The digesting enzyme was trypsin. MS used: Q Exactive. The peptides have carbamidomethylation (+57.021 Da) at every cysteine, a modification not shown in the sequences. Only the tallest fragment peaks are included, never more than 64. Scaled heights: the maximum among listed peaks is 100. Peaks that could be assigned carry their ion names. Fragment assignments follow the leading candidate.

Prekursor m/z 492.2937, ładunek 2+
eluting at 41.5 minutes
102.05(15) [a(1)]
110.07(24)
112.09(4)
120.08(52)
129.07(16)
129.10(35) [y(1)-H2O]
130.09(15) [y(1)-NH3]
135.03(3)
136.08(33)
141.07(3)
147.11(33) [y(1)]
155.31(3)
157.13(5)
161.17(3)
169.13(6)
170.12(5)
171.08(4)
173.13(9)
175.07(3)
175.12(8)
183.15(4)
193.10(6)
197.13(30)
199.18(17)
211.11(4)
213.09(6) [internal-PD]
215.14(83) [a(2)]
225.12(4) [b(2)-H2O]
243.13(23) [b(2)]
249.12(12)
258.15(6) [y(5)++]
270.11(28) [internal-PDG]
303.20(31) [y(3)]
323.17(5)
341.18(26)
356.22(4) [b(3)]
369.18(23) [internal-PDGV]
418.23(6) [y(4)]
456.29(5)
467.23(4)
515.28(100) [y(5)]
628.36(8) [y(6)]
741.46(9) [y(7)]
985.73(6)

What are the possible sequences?
EIIIPDGVK (99%)

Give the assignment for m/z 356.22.
The peak at m/z 356.22 is the ion b(3), which here means the first 3 residues (EII), charge 1+.